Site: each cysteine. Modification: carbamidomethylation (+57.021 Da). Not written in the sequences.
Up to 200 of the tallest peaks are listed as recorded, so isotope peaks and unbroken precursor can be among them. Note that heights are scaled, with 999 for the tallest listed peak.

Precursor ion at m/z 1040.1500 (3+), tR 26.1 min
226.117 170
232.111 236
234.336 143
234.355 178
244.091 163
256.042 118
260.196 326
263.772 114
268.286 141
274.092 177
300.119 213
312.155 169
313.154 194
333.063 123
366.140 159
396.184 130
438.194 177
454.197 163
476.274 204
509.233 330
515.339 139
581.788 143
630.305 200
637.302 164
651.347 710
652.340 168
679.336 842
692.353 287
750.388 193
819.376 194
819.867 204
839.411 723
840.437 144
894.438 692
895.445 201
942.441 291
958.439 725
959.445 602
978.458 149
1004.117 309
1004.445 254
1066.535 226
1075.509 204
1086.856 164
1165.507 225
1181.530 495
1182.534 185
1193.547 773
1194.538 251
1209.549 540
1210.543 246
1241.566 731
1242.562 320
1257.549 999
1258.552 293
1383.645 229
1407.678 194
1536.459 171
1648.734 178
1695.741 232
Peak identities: y(2) +LK 260.196, y(4) +TD 476.274, y(6) +TD 692.353, y(7) +F 839.411, y(9) +NL 1066.535, b(5) 637.302, b(6) +L 750.388, b(10) 1209.549, y(10)-H2O 2+ 581.788, y(15)-NH3 1695.741, b(2)-NH3 226.117, int PVD 312.155, b(10) iso1 1210.543
Suggested sequence: NKEQHLSENEPVDTNSDNNLFTDTDLK selected as M+1 (strong)
Elemental formula: C129H201N37O53
Share of listed intensity explained: 21%
Bond coverage: 8 of 26
Protein's organism: Homo sapiens
Observed mass: 3117.428 Da (M+1 peak)
Order not fixed by the main ion series: N1-H5, S7-E10, P11-N18, N19-L20, T22-D23, T24-D25, L26-K27

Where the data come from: Sample source (organism): Homo sapiens. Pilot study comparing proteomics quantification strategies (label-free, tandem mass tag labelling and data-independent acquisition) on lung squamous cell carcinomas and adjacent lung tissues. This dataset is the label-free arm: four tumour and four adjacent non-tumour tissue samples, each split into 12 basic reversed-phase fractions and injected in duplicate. Sample details: material: lung tissue; clinical group: lung squamous cell carcinoma tumor; method: label-free LC-MS/MS, Q Exactive, basic reversed-phase fractionation; fraction: bRPLC fraction 01. The peptides come from proteins digested with trypsin. The data were collected using HCD fragmentation.